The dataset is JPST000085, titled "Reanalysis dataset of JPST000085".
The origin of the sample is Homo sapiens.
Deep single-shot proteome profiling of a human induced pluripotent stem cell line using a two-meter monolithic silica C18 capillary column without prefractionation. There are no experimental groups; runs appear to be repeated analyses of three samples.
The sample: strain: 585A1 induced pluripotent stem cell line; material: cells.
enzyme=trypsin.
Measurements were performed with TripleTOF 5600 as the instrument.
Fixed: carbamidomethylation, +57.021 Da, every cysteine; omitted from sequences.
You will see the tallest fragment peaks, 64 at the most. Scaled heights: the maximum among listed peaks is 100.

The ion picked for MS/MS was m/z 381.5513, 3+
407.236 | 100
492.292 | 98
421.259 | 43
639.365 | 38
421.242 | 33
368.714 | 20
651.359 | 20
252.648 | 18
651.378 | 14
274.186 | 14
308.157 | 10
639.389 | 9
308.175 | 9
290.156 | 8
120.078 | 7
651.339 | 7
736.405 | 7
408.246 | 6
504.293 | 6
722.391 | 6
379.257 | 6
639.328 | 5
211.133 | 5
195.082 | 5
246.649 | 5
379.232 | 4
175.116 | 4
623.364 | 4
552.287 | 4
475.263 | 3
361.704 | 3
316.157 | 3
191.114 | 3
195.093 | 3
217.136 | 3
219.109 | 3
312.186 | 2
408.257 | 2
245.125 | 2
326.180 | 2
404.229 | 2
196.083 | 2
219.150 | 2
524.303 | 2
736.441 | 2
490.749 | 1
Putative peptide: HGLVPFAFVR (prob. 0.99)
Elemental formula: C56H83N15O11
Precursor error: -6.6 ppm
Intensity explained: 76%
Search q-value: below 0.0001
Protein: Serine/arginine-rich splicing factor 9 (SRSF9, Q13242)
Location: 49-58
Neutral mass: 1141.632 Da
Residues the ladder does not order: H1-L3
Assigned peaks: 120.078 = imm(F), 175.116 = y1, 211.133 = y3++, 245.125 = internal PF, 246.649 = y4++, 252.648 = b5++, 274.186 = y2, 290.156 = b3-H2O, 308.175 = b3, 326.180 = b6++, 361.704 = b7++, 368.714 = y6++, 404.229 = y3-NH3, 407.236 = b4, 421.259 = y3, 475.263 = y4-NH3, 492.292 = y4, 504.293 = b5, 623.364 = a6, 639.365 = y5, 651.359 = b6, 722.391 = b7, 736.405 = y6